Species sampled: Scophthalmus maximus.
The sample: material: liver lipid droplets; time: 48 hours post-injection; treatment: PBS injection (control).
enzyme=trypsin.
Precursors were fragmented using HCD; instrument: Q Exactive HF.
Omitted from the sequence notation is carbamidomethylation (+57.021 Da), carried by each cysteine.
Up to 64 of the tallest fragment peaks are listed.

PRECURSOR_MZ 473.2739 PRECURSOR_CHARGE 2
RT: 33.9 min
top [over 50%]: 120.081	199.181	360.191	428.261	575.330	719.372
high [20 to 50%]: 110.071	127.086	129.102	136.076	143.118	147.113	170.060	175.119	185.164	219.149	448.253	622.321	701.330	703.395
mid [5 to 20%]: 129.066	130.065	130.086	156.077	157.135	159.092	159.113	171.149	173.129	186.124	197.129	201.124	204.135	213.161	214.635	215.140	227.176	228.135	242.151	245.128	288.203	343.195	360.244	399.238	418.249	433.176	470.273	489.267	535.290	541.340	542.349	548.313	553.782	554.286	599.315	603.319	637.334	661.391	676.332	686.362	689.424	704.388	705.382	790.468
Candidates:
  LLPSSPFGK - 99%
Modified residues: none | Formula: C45H72N10O12 | Mass error: +0.1 ppm | Explained intensity: 39% | Bonds covered: 6 of 8 | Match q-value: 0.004 | Protein match: Glutathione S-transferase omega (GSTO1, A0A8D3BF97) | Location: 123-131 | Species: Scophthalmus maximus
Ions assigned:
mz,ion
147.113,y1
204.135,y2
448.253,y4
535.290,y5
622.321,y6
719.372,y7
360.191,y7 2+
227.176,b2
129.102,y1-H2O
130.086,y1-NH3
186.124,y2-H2O
199.181,a2
120.081,imm(F)